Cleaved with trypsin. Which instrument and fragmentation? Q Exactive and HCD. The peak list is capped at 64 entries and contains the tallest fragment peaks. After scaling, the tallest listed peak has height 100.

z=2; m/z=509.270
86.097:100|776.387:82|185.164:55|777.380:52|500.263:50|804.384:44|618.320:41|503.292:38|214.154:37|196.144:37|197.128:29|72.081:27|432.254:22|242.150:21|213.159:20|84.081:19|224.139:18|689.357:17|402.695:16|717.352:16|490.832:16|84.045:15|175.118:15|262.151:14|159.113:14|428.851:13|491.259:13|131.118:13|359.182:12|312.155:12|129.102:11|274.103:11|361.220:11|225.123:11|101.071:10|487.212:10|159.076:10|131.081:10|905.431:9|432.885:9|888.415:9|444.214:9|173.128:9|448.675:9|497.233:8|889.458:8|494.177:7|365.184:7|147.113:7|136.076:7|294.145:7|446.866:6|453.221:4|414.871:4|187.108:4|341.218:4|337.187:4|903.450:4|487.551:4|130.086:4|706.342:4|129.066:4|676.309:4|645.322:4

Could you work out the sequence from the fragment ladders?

In neutral form, the 2+ precursor at m/z 509.270 has a mass of 1016.525 Da.

Here is the y series, read from the C-terminus and starting from water plus a proton (19.018):
y1 175.118: +156.100 = R
y2 262.151: +87.033 = S
y3 361.220: +99.069 = V
y4 432.254: +71.034 = A
y5 503.292: +71.038 = A
y6 618.320: +115.028 = D
y7 689.357: +71.037 = A
y8 776.387: +87.030 = S
Delta mass, final y ion to intact peptide (MH+): 241.15 = a mass that would fit L/I + Q

So far the sequence reads {241.15}SADAAVSR, with masses in place of the unread parts.

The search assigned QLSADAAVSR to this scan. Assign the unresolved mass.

- QL: calculated 241.143, observed 241.15
The whole peptide comes to 1016.525 Da, against 1016.525 measured.

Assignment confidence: high
Assignments: 72.081 imm(V), 84.045 imm(Q-NH3), 86.097 imm(L/I), 101.071 a1, 131.081 internal SA-CO, 159.076 internal SA, 159.113 internal VS-CO, 175.118 y1, 187.108 internal VS, 214.154 a2, 224.139 b2-H2O, 225.123 b2-NH3, 242.150 b2, 262.151 y2, 274.103 internal SAD, 312.155 b3-NH3, 361.220 y3, 432.254 y4, 497.233 b5-H2O, 500.263 precursor-H2O++, 503.292 y5, 618.320 y6, 689.357 y7, 776.387 y8